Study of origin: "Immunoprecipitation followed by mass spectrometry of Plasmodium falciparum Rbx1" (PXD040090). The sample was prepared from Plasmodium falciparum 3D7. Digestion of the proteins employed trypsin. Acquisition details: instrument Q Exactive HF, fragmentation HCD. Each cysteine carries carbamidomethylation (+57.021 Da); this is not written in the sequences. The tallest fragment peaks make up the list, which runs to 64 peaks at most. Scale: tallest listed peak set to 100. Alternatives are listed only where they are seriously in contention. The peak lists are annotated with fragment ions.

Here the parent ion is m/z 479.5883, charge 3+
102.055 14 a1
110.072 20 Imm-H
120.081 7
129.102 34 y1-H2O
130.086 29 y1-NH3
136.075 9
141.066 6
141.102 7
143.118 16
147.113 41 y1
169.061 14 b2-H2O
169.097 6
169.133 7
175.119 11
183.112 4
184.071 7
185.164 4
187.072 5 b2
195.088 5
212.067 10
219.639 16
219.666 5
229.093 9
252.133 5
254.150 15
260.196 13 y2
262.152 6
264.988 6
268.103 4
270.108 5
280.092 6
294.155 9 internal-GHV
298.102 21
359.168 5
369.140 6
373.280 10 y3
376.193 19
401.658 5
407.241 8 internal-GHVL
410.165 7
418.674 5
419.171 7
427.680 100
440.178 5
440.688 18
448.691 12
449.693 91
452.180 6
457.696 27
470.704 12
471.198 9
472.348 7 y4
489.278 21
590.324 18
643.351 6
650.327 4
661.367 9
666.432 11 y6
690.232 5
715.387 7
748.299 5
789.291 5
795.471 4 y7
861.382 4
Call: EGINNNEGHVLIK (99%)
Modifications: none
Formula: C61H101N19O21
Monoisotopic mass: 1435.7419 Da
Error: +0.8 ppm
Backbone bonds with an ion: 7 of 12
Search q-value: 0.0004
Organism: Plasmodium falciparum
Neutral mass: 1435.743 Da
Order taken from the database: E1-G2, I3-N6, G8-H9